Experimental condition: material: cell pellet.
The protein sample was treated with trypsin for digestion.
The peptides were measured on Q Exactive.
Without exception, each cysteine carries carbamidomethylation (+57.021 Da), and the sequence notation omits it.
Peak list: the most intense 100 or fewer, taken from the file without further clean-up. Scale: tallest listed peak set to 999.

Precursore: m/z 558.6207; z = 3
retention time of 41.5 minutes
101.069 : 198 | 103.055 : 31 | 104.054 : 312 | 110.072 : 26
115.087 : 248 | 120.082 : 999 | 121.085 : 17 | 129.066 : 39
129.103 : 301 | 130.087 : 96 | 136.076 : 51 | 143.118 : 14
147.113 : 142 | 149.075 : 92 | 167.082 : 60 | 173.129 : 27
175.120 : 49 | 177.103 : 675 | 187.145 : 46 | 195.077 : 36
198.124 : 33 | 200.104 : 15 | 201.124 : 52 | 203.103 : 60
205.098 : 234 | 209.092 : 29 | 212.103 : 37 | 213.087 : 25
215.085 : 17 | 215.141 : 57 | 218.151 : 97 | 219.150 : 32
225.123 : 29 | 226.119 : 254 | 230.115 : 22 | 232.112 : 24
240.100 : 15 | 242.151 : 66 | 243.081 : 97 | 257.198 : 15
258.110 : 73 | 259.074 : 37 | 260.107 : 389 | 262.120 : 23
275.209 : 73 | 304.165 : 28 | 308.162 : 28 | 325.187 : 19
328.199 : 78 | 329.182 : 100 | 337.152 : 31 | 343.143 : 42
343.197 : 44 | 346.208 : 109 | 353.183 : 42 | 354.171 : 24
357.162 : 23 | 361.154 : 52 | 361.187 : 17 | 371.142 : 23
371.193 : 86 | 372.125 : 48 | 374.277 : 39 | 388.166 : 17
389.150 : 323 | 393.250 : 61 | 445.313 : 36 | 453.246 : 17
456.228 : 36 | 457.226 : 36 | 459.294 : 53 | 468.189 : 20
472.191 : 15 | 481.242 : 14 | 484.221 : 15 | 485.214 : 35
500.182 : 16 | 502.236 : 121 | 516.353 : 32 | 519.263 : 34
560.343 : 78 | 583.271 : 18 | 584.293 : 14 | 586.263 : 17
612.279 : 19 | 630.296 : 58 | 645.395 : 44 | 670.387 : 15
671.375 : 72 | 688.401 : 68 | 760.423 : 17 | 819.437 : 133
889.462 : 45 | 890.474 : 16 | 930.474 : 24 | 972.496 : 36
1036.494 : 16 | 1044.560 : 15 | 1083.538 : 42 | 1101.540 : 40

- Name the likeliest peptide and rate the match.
  MQELQPQMQTIQAK
Chance of being right: 99%

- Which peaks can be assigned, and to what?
  Imm-M 104.054, y1-H2O 129.103, y1-NH3 130.087, y1 147.113, y2-NH3 201.124, y2 218.151, a2 232.112, b2-NH3 243.081, b2 260.107, internal QTI-H2O 325.187, y3-H2O 328.199, y3-NH3 329.182, internal QTI 343.197, y3 346.208, internal QEL-H2O 353.183, internal PQM 357.162, a3 361.154, b3-H2O 371.142, internal QEL 371.193, b3-NH3 372.125, internal QMQ 388.166, b3 389.150, y4 459.294, b4-H2O 484.221, b4 502.236, y5 560.343, b5-H2O 612.279, b5 630.296, y6-H2O 670.387, y6-NH3 671.375, y6 688.401, y7 819.437, y8-NH3 930.474, y9 1044.560

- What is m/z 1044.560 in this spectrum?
  m/z 1044.560, ion y9, the last 9 residues (PQMQTIQAK), charge 1+.

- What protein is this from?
  Membrane protein insertase YidC (yidC, A0A0B7GU02, Treponema phagedenis), residues 418 to 431.

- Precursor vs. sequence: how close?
  From the calculated m/z, 558.6165, an error of +7.5 ppm follows.

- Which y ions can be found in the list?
  y1, y2, y3, y4, y5, y6, y7 and y9.